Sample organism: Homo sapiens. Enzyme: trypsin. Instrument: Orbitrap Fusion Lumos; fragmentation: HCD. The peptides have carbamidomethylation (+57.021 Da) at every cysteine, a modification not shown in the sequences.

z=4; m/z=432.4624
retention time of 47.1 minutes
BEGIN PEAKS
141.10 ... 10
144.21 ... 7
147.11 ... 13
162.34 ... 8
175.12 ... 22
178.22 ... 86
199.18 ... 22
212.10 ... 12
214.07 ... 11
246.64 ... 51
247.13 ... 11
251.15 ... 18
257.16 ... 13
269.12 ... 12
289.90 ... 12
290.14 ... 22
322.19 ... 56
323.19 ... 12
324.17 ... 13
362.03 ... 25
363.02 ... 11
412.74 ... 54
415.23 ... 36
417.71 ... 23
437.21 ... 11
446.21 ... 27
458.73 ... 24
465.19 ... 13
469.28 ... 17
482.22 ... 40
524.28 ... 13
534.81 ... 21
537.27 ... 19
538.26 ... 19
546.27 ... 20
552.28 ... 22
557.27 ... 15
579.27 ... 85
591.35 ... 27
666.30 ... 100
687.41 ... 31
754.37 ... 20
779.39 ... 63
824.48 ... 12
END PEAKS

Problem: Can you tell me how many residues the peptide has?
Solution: Peptide length = 13 residues.

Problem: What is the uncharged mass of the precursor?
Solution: 1725.820 Da [(m/z − 1.00728) × 4].

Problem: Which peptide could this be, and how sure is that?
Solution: HK[+114.0429]NMSVHLSPCFR (prob. 99%)

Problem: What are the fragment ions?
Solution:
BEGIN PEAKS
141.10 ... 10 ?
144.21 ... 7 ?
147.11 ... 13 ?
162.34 ... 8 ?
175.12 ... 22 y1
178.22 ... 86 ?
199.18 ... 22 ?
212.10 ... 12 ?
214.07 ... 11 ?
246.64 ... 51 ?
247.13 ... 11 ?
251.15 ... 18 ?
257.16 ... 13 ?
269.12 ... 12 ?
289.90 ... 12 ?
290.14 ... 22 y4 2+
322.19 ... 56 y2
323.19 ... 12 ?
324.17 ... 13 internal SVH
362.03 ... 25 ?
363.02 ... 11 ?
412.74 ... 54 ?
415.23 ... 36 ?
417.71 ... 23 ?
437.21 ... 11 ?
446.21 ... 27 ?
458.73 ... 24 y7 2+
465.19 ... 13 y3-NH3
469.28 ... 17 ?
482.22 ... 40 y3
524.28 ... 13 ?
534.81 ... 21 ?
537.27 ... 19 ?
538.26 ... 19 ?
546.27 ... 20 ?
552.28 ... 22 ?
557.27 ... 15 ?
579.27 ... 85 y4
591.35 ... 27 ?
666.30 ... 100 y5
687.41 ... 31 ?
754.37 ... 20 ?
779.39 ... 63 y6
824.48 ... 12 ?
END PEAKS